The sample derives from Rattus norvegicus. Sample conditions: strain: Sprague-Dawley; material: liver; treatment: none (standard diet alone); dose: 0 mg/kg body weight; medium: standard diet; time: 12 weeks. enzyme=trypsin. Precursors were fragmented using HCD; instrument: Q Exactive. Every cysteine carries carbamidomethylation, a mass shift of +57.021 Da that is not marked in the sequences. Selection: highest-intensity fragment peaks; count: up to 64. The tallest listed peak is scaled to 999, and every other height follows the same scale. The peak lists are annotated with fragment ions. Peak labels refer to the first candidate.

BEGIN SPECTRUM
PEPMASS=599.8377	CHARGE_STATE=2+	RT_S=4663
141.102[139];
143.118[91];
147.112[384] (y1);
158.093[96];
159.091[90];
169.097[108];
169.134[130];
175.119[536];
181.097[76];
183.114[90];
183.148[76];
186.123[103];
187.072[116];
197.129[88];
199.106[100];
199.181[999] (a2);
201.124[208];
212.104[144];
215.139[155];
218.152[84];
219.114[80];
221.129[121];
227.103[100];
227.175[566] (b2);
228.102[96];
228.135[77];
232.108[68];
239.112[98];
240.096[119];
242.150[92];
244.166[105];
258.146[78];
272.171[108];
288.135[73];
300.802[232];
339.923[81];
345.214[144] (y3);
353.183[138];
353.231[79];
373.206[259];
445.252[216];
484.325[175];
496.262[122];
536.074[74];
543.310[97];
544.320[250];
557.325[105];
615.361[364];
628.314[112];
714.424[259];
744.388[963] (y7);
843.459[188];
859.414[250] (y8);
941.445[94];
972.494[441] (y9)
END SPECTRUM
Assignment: LLLDPSNTPTK (98%)
Formula: C53H91N13O18; Mass error: +0.3 ppm; Intensity explained: 37%; Backbone bonds with an ion: 5 of 10; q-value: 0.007; Neutral mass: 1197.661 Da; Residues whose order the peaks leave open: P5-T8, P9-T10